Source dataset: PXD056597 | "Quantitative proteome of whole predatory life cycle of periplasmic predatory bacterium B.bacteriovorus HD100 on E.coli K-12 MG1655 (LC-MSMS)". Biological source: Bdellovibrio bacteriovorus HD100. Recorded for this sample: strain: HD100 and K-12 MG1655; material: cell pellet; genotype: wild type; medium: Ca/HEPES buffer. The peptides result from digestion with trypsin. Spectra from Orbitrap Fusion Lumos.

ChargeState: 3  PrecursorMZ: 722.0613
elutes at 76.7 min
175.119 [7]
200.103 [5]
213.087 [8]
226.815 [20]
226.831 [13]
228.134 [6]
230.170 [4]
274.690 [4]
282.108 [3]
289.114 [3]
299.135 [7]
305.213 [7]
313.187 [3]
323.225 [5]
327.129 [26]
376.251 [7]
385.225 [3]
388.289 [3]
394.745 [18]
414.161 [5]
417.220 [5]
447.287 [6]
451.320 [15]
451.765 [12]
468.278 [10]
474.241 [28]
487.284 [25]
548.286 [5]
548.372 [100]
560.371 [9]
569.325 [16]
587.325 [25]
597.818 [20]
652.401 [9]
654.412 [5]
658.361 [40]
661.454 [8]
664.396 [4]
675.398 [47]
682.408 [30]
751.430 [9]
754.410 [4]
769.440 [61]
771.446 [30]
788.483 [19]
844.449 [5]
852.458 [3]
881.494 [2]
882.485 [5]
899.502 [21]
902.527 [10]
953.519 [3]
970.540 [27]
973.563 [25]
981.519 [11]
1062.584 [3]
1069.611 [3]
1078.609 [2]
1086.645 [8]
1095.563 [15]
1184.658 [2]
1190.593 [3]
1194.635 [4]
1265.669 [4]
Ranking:
* (+304.21)-YTISPDNVAQLAIGNQR [99%]
Mods: a TMTpro tag on the N-terminus
Monoisotopic mass: 2163.1609 Da
Matched intensity: 49%
Bond coverage: 14 of 16
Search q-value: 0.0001
From protein: Poxvirus G6 (Bd3605, Q6MHE4)
Location: 469-485
Neutral mass: 2163.162 Da
Explained peaks:
m/z 175.12: y1
m/z 417.22: y3
m/z 474.24: y4
m/z 587.33: y5
m/z 658.36: y6
m/z 771.45: y7
m/z 899.50: y8
m/z 970.54: y9
m/z 1069.61: y10
m/z 468.28: b1
m/z 569.33: b2
m/z 682.41: b3
m/z 769.44: b4
m/z 981.52: b6
m/z 1095.56: b7
m/z 1194.64: b8
m/z 1265.67: b9
m/z 882.49: y8-NH3
m/z 953.52: y9-NH3
m/z 664.40: b3-H2O
m/z 751.43: b4-H2O
m/z 654.41: a3
m/z 200.10: internal AQ
m/z 213.09: internal PD
m/z 313.19: internal AQL
m/z 327.13: internal PDN
m/z 414.16: internal SPDN
m/z 305.21: whole tag
Likely also present: (+304.21)-AALDINAISNSEIPK(+304.21) (3+), giving b2 447.29, y1 451.32, y2 548.37, b3 560.37, y3 661.45, b4 675.40, b5 788.48, b6 902.53, b7 973.56, y7 1078.61, b8 1086.65